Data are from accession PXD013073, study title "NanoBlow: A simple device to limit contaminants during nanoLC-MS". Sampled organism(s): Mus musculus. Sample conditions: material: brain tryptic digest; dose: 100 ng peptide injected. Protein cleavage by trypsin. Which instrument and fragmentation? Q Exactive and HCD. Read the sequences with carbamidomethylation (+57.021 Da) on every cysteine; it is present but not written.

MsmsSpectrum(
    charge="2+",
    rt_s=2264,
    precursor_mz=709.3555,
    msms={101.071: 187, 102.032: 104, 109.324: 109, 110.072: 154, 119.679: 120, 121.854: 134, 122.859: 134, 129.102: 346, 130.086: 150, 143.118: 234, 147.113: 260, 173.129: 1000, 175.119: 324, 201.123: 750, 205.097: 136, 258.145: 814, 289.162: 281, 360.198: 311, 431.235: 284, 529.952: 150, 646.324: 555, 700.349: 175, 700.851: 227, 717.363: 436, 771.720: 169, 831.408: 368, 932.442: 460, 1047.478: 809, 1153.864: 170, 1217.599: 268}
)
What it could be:
1. SLGLDTNASQAAGGR, high, 99%
Cleavages seen: 11 of 14 | Protein match: Raftlin-2 (Rftn2, Q8CHX7) | Location: 429-443 | Organism: Mus musculus | Order not fixed by the main ion series: S1-L2, S9-Q10
Matched peaks: imm(Q) = 101.071, a2 = 173.129, y1 = 175.119, b2 = 201.123, b3 = 258.145, y3 = 289.162, y4 = 360.198, y5 = 431.235, y7 = 646.324, p-H2O^2 = 700.349, p-NH3^2 = 700.851, y8 = 717.363, y9 = 831.408, y10 = 932.442, y11 = 1047.478, y13 = 1217.599